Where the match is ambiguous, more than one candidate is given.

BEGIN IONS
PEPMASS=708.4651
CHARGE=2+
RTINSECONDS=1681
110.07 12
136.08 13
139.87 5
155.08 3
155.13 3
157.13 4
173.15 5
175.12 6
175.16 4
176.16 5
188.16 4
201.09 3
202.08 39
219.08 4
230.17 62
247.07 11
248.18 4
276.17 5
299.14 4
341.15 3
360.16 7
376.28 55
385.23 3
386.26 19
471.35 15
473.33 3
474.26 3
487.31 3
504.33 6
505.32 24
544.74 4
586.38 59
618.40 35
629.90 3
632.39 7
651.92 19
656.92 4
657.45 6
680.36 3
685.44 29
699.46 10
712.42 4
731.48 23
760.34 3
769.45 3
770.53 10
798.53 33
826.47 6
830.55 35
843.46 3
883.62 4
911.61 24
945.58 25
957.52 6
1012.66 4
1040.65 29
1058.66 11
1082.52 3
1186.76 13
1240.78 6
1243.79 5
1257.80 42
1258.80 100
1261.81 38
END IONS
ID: LK(tmt)DVILEK(tmt) - 0.99
Chemical formula: C60[13C]8H120N12[15N]2O17; Monoisotopic mass: 1414.9165 Da; Precursor error: -0.6 ppm; Share of listed intensity explained: 53%; Bond coverage: 7 of 7; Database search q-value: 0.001; Stretches of unproven order: none
Identified fragments: 230.17 = cleaved tag; 376.28 = y1+; 471.35 = b2+; 487.31 = y2-H2O+; 505.32 = y2+; 586.38 = b3+; 618.40 = y3+; 651.92 = y7++; 657.45 = a4+; 685.44 = b4+; 699.46 = precursor-H2O++; 731.48 = y4+; 770.53 = a5+; 798.53 = b5+; 830.55 = y5+; 883.62 = a6+; 911.61 = b6+; 945.58 = y6+; 1012.66 = a7+; 1040.65 = b7+

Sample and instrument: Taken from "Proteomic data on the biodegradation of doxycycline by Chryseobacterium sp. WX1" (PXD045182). Organism(s): Chryseobacterium sp. P567. Sample conditions: strain: WX1; material: cells; time: 24 h; medium: doxycycline degradation medium. Cleaved with trypsin. Acquired on Orbitrap Exploris 480 with HCD.